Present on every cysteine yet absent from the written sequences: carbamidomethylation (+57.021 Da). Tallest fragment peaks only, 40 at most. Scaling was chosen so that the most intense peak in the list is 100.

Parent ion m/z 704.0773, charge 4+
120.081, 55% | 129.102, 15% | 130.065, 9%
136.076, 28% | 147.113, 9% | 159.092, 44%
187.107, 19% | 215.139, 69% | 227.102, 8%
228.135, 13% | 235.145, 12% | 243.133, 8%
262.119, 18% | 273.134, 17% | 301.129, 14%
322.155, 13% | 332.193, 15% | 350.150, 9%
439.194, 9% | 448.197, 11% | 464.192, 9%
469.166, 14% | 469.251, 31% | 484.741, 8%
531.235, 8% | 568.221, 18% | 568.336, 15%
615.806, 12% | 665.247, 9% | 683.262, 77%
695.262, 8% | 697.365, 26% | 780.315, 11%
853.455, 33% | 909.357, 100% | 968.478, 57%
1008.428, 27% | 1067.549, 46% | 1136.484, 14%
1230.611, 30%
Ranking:
#1 DVSHEDPEVQFNWYVDGVEVHNAK	99%
Formula: C125H177N33O42 | Calculated monoisotopic mass: 2812.2729 Da | Precursor error: +2.6 ppm | Bond coverage: 14 of 23 | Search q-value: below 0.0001 | Species: Homo sapiens | Neutral mass: 2812.280 Da | Specificity: one end was not made by the enzyme | Order not fixed by the main ion series: D1-H4, E5-D6, F11-W13, G17-V18, E19-V20, N22-A23
Identified fragments:
y1	147.11
y3	332.19
y4	469.25
y6	697.37
y8	853.46
y9	968.48
y9++	484.74
y10	1067.55
y11	1230.61
y11++	615.81
b4	439.19
b6	683.26
b7	780.32
b8	909.36
b9	1008.43
b10	1136.48
y1-H2O	129.10
b6-H2O	665.25
a2	187.11
internal-PE	227.10
internal-VQ	228.14
internal-FN	262.12
internal-NW-CO	273.13
internal-NW	301.13
internal-WY-CO	322.16
internal-WY	350.15
internal-FNW	448.20
internal-NWY	464.19
internal-SHED	469.17
imm(F)	120.08
imm(Y)	136.08
imm(W)	159.09

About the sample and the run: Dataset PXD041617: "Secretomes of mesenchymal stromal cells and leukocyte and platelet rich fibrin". The sample derives from Homo sapiens. The sample: material: L-PRF conditioned medium; extract: conditioned medium, 3 kDa ultrafiltration. Proteins were digested with trypsin. Spectra were acquired by HCD fragmentation; the instrument was LTQ Orbitrap Elite.